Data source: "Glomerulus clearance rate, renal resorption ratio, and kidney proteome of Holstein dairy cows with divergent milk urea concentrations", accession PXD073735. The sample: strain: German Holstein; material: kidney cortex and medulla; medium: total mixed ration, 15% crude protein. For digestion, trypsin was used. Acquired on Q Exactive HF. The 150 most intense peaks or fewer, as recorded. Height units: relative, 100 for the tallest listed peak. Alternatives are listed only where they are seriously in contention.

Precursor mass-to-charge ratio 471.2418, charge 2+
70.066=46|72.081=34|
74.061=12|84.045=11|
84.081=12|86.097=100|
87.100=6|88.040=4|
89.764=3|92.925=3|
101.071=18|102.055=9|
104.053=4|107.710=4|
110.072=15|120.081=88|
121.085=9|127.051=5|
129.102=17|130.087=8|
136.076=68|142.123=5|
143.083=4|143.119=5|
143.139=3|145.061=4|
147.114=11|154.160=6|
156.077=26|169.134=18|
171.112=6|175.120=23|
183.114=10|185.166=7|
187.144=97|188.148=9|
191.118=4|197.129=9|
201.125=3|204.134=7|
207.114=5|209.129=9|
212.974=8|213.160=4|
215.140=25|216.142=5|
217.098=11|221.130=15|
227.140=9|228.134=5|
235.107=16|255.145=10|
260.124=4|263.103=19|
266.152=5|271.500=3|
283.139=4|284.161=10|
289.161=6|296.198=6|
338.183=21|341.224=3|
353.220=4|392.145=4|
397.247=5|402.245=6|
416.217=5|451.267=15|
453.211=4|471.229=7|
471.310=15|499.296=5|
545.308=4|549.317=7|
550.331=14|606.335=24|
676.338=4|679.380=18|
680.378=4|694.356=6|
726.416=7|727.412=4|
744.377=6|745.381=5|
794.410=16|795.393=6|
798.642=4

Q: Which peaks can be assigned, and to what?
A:
- y1 +R, 175.120
- y2 +Y, 338.183
- y3 +L, 451.267
- y4 +V, 550.331
- y5 +E, 679.380
- y6 +D, 794.410
- b2 +FD, 263.103
- b3 +E, 392.145
- a2, 235.107
- VL-CO internal, 185.166
- VL internal, 213.160
- imm(V), 72.081
- imm(E-H2O), 84.045
- imm(L/I), 86.097
- imm(D), 88.040
- imm(E), 102.055
- imm(F), 120.081
- imm(Y), 136.076
- imm(L/I) 13C, 87.100
- imm(F) 13C, 121.085
- y5 13C, 680.378

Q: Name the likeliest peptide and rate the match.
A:
* FDEVLYR | 0.99

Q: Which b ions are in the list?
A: b2 and b3.

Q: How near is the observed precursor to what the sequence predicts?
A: Calculated m/z 471.2400 implies an error of +3.8 ppm.

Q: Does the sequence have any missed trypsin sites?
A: None.

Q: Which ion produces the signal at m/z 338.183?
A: That peak, m/z 338.183, is y2: the last 2 residues (YR), charge 1+.